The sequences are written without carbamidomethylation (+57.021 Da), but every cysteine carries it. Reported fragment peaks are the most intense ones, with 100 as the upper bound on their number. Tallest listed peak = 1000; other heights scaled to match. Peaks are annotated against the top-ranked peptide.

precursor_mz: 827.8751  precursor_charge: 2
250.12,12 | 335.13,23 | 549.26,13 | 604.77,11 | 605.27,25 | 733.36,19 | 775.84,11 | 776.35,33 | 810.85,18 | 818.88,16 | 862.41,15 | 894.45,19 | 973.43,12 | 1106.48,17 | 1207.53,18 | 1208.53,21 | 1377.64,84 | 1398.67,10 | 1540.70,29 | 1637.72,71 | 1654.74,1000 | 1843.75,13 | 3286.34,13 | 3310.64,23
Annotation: 250.12 a2, 335.13 b3, 549.26 b5, 605.27 y5, 733.36 y6, 818.88 parent-H2O++, 862.41 y7, 973.43 y8-H2O, 1106.48 y9, 1207.53 y10, 1208.53 y10 13C, 1377.64 y12, 1540.70 y13, 1654.74 parent
Potential peptides:
- NYGLTDEEKAEEEK (prob. 0.99)
Chemical formula: C69H107N17O30 | Calculated monoisotopic mass: 1653.7370 Da | Mass error: -0.8 ppm | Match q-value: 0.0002 | Organism: Mus musculus | Precursor neutral mass: 1653.736 Da | Order not shown by the fragments: D6-E7, A10-K14

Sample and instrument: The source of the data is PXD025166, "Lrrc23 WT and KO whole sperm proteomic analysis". Organism: Mus musculus. The study asks how loss of LRRC23, a protein needed to stabilise the sperm axoneme, changes the sperm proteome. Whole sperm from Lrrc23 wild-type and knockout mice were compared by label-free proteomics, one run per genotype. Sperm lysed in 6 M urea, methanol-chloroform precipitation, Rapigest, DTT reduction, iodoacetamide alkylation, in-solution trypsin digestion, C18 tip cleanup; nanoLC C18 18-min gradient on timsTOF Pro, positive mode. Sample conditions: material: sperm; genotype: wild type; extract: urea lysate, trypsin digest. Protease: trypsin. Acquisition was done on timsTOF Pro.